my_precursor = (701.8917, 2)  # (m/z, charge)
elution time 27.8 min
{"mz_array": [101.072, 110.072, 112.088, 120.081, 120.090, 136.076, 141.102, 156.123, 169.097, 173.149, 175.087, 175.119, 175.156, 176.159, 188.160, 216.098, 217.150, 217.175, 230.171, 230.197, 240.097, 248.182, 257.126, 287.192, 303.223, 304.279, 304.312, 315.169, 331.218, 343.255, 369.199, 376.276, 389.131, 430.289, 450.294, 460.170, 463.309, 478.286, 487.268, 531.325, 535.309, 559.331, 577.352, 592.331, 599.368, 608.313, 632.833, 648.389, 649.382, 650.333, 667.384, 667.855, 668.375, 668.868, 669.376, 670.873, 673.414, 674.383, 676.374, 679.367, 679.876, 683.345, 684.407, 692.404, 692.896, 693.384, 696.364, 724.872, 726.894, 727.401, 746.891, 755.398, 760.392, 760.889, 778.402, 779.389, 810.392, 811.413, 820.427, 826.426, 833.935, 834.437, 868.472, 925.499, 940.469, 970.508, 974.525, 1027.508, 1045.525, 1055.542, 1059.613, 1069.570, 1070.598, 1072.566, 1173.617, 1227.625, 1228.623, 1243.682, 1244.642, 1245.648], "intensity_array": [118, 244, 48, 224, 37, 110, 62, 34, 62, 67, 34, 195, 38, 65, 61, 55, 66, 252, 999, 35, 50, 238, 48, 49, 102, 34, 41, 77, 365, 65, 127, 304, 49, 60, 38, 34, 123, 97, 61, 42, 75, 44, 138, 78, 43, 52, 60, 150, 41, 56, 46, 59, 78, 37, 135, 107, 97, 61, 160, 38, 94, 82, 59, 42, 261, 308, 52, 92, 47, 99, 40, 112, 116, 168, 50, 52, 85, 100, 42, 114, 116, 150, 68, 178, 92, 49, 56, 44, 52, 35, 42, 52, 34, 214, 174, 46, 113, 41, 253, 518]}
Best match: [TMT6plex]-TFGGYANSK[TMT6plex] - 0.99
Explained intensity: 40%
Cleavages seen: 8 of 8
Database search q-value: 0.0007
Measured neutral mass: 1401.769 Da
Annotated peaks: y1 376.28; y2 463.31; y3 577.35; y4 648.39; y6 868.47; y7 925.50; y8 1072.57; b1 331.22; b2 478.29; b3 535.31; b4 592.33; b5 755.40; b6 826.43; b7 940.47; b8 1027.51; y8-NH3 1055.54; a1 303.22; a2 450.29; a5 727.40; precursor-H2O++ 692.90; precursor-NH3++ 693.38; imm F 120.08; imm Y 136.08; tag ion 230.17

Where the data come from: Biological source: Rattus norvegicus. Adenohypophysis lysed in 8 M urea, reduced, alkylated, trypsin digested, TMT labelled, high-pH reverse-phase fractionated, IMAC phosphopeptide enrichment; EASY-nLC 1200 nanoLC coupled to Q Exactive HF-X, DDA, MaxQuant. Experimental condition: material: adenohypophysis; multiplexed conditions: negative control and GnRH (gonadorelin) treated. Cleavage enzyme: trypsin. MS/MS fragmentation: HCD.